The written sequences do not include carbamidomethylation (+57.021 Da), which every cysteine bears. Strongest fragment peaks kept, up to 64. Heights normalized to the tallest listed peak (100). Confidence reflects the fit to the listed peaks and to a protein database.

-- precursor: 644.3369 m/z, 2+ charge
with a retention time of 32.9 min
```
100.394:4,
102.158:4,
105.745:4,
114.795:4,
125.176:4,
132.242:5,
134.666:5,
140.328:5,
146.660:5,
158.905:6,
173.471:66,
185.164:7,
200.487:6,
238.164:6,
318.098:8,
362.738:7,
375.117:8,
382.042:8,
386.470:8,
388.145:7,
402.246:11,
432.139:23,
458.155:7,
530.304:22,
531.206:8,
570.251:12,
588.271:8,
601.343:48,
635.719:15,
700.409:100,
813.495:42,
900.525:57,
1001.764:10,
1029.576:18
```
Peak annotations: 402.246 y3+ +LNR; 530.304 y4+ +Q; 601.343 y5+ +A; 700.409 y6+ +V; 813.495 y7+ +I; 900.525 y8+ +S; 1029.576 y9+ +E; 388.145 b4+; 458.155 b5-NH3+; 570.251 b6-H2O+
Assignment: SGNESIVAQLNR, 99%
Mods: none; Molecular formula: C52H90N18O20; Calculated monoisotopic mass: 1286.6579 Da; Error: +1.1 ppm; Intensity explained: 58%; Cleavages seen: 7 of 11; Taxon: Schizosaccharomyces japonicus

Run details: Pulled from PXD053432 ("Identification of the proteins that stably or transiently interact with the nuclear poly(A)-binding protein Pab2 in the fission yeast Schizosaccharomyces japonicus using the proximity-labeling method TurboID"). The specimen is from Schizosaccharomyces japonicus. Protein cleavage by trypsin. Fragment spectra were generated by HCD and measured on Orbitrap Fusion.